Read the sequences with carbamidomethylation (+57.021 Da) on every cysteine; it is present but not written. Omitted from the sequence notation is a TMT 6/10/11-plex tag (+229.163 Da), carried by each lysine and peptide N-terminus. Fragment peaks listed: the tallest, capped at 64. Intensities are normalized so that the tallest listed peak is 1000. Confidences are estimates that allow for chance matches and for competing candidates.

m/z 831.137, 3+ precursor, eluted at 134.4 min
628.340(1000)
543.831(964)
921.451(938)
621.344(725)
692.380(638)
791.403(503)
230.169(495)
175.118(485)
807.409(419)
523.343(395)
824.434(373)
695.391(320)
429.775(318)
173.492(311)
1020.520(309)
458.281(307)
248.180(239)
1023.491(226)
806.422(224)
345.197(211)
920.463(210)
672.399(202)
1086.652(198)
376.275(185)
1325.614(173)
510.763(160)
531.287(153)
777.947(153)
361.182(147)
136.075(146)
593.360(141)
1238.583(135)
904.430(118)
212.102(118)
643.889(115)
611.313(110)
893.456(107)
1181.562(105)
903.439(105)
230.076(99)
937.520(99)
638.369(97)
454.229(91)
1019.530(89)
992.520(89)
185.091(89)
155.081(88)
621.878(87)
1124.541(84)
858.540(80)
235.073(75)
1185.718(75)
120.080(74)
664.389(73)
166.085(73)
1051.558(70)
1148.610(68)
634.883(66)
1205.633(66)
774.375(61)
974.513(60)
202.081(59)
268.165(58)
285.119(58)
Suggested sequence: VKGDLDVTGPNLEGDFK (prob. 0.99)
Molecular formula: C103[13C]12H186N23[15N]3O34
Matched intensity: 43%
Bonds covered: 12 of 16
Order not shown by the fragments: V1-D4, L5-D6
Annotated peaks:
628.340(1000) = n/a
543.831(964) = b6 2+
921.451(938) = n/a
621.344(725) = y3-NH3
692.380(638) = n/a
791.403(503) = n/a
230.169(495) = intact tag
175.118(485) = n/a
807.409(419) = y5-NH3
523.343(395) = y2
824.434(373) = y5
695.391(320) = y4
429.775(318) = b4 2+
173.492(311) = n/a
1020.520(309) = n/a
458.281(307) = n/a
248.180(239) = n/a
1023.491(226) = n/a
806.422(224) = y5-H2O
345.197(211) = n/a
920.463(210) = n/a
672.399(202) = b9 2+
1086.652(198) = b6
376.275(185) = y1
1325.614(173) = n/a
510.763(160) = n/a
531.287(153) = n/a
777.947(153) = b11 2+
361.182(147) = n/a
136.075(146) = n/a
593.360(141) = b7 2+
1238.583(135) = n/a
904.430(118) = n/a
212.102(118) = n/a
643.889(115) = b8 2+
611.313(110) = n/a
893.456(107) = n/a
1181.562(105) = n/a
903.439(105) = n/a
230.076(99) = n/a
937.520(99) = y6
638.369(97) = y3
454.229(91) = internal PNLE
1019.530(89) = n/a
992.520(89) = n/a
185.091(89) = n/a
155.081(88) = n/a
621.878(87) = n/a
1124.541(84) = n/a
858.540(80) = b4
235.073(75) = n/a
1185.718(75) = b7
120.080(74) = F immonium
664.389(73) = n/a
166.085(73) = n/a
1051.558(70) = y7
1148.610(68) = y8
634.883(66) = b8-H2O 2+
1205.633(66) = y9
774.375(61) = n/a
974.513(60) = n/a
202.081(59) = n/a
268.165(58) = n/a
285.119(58) = n/a

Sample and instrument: The sample was sourced from Sus scrofa domesticus. Recorded for this sample: strain: Large White; material: myocardial tissue. Proteolysis: trypsin. The instrument was Orbitrap Fusion, and the fragmentation method was HCD.